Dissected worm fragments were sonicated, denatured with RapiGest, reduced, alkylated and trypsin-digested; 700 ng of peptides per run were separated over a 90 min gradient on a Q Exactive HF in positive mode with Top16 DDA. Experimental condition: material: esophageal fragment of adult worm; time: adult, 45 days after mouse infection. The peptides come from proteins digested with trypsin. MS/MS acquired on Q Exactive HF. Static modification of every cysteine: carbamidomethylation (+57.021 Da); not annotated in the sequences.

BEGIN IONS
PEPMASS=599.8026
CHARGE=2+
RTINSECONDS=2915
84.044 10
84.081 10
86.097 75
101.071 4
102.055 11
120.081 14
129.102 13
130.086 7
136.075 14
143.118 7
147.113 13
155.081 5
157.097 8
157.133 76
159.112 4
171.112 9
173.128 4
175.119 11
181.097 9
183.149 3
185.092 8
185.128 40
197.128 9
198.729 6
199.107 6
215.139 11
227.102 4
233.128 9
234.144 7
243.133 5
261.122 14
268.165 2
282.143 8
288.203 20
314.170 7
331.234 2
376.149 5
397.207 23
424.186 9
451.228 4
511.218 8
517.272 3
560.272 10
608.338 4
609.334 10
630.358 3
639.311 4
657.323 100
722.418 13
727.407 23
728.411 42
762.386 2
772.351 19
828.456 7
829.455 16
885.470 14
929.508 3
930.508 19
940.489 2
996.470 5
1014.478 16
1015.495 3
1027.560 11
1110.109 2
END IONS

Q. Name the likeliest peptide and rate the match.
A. ALEIDPYYSK (secure, 99%)

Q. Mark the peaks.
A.
y1 147.113
y2 234.144
y3 397.207
y4 560.272
y5 657.323
y6 772.351
y8 1014.478
b2 185.128
b3 314.170
y1-H2O 129.102
y1-NH3 130.086
y5-H2O 639.311
y8-H2O 996.470
a2 157.133
LE-CO internal 215.139
PY-CO internal 233.128
LE internal 243.133
PY internal 261.122
DPY internal 376.149
PYY internal 424.186
PYYS internal 511.218
imm(E-H2O) 84.044
imm(K-NH3) 84.081
imm(L/I) 86.097
imm(E) 102.055
imm(Y) 136.075
Another precursor seems to contribute: GLPTTPINDLR/2 at m/z 598.83, with b2 171.112, y1 175.119, b3 268.165, y2 288.203, y4 517.272, y5 630.358, y6 727.407, y7 828.456, y8 929.508